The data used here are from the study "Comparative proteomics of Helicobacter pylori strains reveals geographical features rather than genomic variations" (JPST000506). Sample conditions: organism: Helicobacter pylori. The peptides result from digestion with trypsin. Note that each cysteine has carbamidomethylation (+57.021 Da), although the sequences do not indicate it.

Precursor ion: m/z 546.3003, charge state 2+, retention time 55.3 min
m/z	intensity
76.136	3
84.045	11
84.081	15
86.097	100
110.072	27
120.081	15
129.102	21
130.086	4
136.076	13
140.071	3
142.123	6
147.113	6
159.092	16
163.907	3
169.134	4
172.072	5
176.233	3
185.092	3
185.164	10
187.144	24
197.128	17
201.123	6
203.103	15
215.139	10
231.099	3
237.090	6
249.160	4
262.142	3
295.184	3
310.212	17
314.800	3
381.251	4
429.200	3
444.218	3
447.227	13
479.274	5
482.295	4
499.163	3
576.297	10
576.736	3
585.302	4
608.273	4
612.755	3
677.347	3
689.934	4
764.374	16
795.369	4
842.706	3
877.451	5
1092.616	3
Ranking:
1. ITISTSGVADK: confident, 99%
Calculated monoisotopic mass: 1090.5870 Da
Mass error: -0.9 ppm
Species: Helicobacter pylori
Observed mass: 1090.586 Da
Interpreted peaks: 84.081 = Imm-K-NH3, 86.097 = Imm-L/I, 129.102 = y1-H2O, 130.086 = y1-NH3, 147.113 = y1, 187.144 = a2, 197.128 = b2-H2O, 201.123 = int. IS, 215.139 = b2, 262.142 = y2, 310.212 = b3-H2O, 576.297 = y6, 677.347 = y7, 764.374 = y8, 877.451 = y9